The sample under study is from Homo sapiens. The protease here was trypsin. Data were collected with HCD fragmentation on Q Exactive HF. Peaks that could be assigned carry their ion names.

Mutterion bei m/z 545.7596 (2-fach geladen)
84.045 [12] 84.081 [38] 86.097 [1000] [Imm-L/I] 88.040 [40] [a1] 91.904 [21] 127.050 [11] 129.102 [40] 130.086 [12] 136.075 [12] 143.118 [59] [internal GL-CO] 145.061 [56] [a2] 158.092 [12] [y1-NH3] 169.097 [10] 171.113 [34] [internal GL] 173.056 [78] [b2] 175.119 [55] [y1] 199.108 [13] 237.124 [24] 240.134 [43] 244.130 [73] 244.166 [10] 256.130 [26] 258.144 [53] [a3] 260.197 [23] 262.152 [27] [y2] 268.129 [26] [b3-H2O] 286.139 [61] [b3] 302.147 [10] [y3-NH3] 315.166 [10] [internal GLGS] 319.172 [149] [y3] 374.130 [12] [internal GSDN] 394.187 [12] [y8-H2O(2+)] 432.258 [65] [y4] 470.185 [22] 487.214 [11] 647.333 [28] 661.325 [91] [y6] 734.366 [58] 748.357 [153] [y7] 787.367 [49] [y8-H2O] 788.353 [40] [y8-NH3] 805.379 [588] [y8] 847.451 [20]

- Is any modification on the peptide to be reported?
  No.

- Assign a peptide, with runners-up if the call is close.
  DGLGSDNIGSR (99%)

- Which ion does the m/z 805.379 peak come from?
  At m/z 805.379 the ion is y8, which denotes the last 8 residues (GSDNIGSR), charge 1+.

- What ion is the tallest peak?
  m/z 86.097 is Imm-L/I: the immonium ion of leucine or isoleucine.